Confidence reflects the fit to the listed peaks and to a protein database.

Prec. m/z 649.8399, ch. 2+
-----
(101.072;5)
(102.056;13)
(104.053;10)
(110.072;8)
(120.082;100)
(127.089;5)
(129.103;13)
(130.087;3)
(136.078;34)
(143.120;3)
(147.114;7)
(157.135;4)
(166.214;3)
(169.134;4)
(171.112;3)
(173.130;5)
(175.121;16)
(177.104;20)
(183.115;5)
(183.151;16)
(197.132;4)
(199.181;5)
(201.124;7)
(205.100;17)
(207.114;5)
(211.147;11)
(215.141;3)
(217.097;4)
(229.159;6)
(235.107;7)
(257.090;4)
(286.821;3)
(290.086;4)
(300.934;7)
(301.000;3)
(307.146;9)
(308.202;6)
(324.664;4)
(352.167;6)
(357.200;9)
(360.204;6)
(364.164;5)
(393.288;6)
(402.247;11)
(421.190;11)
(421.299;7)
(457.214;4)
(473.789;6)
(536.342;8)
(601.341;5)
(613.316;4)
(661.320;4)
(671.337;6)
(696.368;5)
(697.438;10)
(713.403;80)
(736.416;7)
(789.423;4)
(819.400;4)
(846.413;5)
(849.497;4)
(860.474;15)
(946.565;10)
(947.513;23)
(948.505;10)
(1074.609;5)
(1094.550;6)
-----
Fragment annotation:
Imm-F 120.08
y6 713.40
y8 947.51
a2 177.10
b2 205.10
y1 175.12
y7 860.47
b4-H2O 421.19
y3 402.25
y6^2+ 357.20
b3 352.17
y9 1094.55
y6-NH3 696.37
internal-PV 197.13
internal-PV-CO 169.13
Interpretation: GFFSFPVDNLR 0.99
Mods: none; Formula: C62H87N15O16; Explained intensity: 49%; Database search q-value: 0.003; Source protein: Phosphoribosyl pyrophosphate synthase-associated protein 1 (PRPSAP1, Q14558); Position in protein: 142-152; Species: Homo sapiens; Neutral mass: 1297.665 Da; Order not fixed by the main ion series: G1-F2, P6-D8, N9-L10

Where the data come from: Species of origin: Homo sapiens. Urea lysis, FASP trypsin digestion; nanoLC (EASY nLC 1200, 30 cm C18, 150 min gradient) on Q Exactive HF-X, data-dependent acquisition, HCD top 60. Recorded for this sample: strain: HK-2; material: cells. The digesting enzyme was trypsin. Fragmentation technique: HCD.